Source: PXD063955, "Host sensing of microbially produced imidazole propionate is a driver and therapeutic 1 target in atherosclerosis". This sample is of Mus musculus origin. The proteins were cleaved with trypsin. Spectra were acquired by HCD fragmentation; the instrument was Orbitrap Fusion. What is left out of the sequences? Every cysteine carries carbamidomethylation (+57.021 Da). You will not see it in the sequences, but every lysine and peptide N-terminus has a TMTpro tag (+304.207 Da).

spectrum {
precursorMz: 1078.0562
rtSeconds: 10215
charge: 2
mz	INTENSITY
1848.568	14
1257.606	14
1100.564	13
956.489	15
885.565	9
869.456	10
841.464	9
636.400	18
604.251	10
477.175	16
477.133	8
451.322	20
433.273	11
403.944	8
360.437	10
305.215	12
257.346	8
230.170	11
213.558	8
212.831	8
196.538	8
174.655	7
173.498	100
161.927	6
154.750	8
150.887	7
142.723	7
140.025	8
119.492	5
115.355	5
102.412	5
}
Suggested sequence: GAYCLSVSDFDNAK, 99%
Modified residues: only the fixed ones | Chemical formula: C82[13C]14H149N19[15N]4O30S | Precursor mass error: +3.1 ppm | Explained intensity: 31% | From protein: Proto-oncogene tyrosine-protein kinase Src (Src, P05480) | Protein positions: 184-197 | Species: Mus musculus | Neutral mass: 2154.098 Da | Order taken from the database: G1-A2, Y3-L5, S8-D9, F10-D11, N12-A13
Identified fragments: 451.322 y1, 636.400 y3, 956.489 b6, 1257.606 b9, 1100.564 y7, 305.215 cleaved tag, 433.273 b2, 869.456 b5, 841.464 a5